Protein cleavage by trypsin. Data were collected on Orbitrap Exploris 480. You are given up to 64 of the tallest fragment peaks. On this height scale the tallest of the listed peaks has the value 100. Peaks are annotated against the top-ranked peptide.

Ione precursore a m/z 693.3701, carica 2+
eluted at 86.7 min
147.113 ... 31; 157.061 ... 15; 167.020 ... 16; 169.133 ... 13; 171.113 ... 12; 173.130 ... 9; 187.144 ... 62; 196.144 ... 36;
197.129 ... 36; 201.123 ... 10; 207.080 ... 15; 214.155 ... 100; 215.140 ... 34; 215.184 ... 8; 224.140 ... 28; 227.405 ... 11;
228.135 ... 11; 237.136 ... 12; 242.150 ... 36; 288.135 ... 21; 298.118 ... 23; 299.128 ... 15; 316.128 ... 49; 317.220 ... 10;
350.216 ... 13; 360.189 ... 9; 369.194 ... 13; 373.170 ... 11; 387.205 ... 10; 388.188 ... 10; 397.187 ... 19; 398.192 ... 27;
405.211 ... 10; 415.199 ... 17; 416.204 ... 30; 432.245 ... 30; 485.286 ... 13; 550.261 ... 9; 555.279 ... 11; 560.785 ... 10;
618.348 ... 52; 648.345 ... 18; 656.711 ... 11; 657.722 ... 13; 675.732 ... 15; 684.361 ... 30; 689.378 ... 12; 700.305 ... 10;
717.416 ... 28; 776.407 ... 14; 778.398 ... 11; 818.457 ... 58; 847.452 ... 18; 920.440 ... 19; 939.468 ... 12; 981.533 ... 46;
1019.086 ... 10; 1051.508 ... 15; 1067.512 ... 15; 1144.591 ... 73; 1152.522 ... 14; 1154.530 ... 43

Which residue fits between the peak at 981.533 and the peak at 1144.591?
Observed 163.058, residue mass 163.063, matched to tyrosine (Y).

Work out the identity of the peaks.
y1 +K 147.113 | y3 +AV 317.220 | y4 +D 432.245 | y6 +SV 618.348 | y7 +V 717.416 | y8 +T 818.457 | y9 +Y 981.533 | y10 +Y 1144.591 | b2 +QI 242.150 | b3 +Y 405.211 | b2-H2O 224.140 | b3-H2O 387.205 | b3-NH3 388.188 | b4-H2O 550.261 | b9-H2O 1051.508 | a2 214.155 | parent-H2O²⁺ 684.361 | AV internal 171.113 | TV-CO internal 173.130 | TV internal 201.123 | SVDA internal 373.170

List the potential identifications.
1. QIYYTVSVDAVK (99%)